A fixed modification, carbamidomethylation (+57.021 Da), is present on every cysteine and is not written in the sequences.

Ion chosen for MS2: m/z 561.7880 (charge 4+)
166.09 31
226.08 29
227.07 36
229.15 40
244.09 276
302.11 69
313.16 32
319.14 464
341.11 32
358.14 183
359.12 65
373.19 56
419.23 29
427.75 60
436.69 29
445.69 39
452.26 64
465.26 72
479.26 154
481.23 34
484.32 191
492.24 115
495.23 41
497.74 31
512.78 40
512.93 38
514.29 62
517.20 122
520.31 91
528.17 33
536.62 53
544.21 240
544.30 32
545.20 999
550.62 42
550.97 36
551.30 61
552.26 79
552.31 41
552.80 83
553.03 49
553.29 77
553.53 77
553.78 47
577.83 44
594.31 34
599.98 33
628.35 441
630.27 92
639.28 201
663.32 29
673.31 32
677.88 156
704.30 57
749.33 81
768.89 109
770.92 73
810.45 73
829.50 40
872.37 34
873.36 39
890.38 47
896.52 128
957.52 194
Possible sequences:
1. QGNFEQWVTDPVHIRPIAH (90%)
Calculated mass: 2243.1236 Da | Mass error: -0.3 ppm | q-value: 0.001 | Taxon: Chlamydomonas reinhardtii
Labelled peaks:
166.09 31 unassigned
226.08 29 unassigned
227.07 36 unassigned
229.15 40 unassigned
244.09 276 unassigned
302.11 69 unassigned
313.16 32 unassigned
319.14 464 unassigned
341.11 32 unassigned
358.14 183 unassigned
359.12 65 unassigned
373.19 56 unassigned
419.23 29 y11+++
427.75 60 unassigned
436.69 29 unassigned
445.69 39 unassigned
452.26 64 y12+++
465.26 72 unassigned
479.26 154 unassigned
481.23 34 unassigned
484.32 191 unassigned
492.24 115 unassigned
495.23 41 unassigned
497.74 31 unassigned
512.78 40 unassigned
512.93 38 unassigned
514.29 62 y13+++
517.20 122 unassigned
520.31 91 y9++
528.17 33 unassigned
536.62 53 unassigned
544.21 240 unassigned
544.30 32 unassigned
545.20 999 unassigned
550.62 42 unassigned
550.97 36 unassigned
551.30 61 unassigned
552.26 79 unassigned
552.31 41 unassigned
552.80 83 unassigned
553.03 49 unassigned
553.29 77 unassigned
553.53 77 unassigned
553.78 47 unassigned
577.83 44 y10++
594.31 34 unassigned
599.98 33 y15+++
628.35 441 y11++
630.27 92 unassigned
639.28 201 unassigned
663.32 29 unassigned
673.31 32 unassigned
677.88 156 y12++
704.30 57 b6
749.33 81 unassigned
768.89 109 unassigned
770.92 73 y13++
810.45 73 unassigned
829.50 40 unassigned
872.37 34 b7-H2O
873.36 39 b7-NH3
890.38 47 b7
896.52 128 unassigned
957.52 194 unassigned

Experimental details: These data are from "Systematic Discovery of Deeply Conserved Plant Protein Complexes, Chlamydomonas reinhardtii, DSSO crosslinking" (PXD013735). Origin (species): Chlamydomonas reinhardtii. Protease: chymotrypsin. Instrument: Orbitrap Fusion Lumos; fragmentation: CID.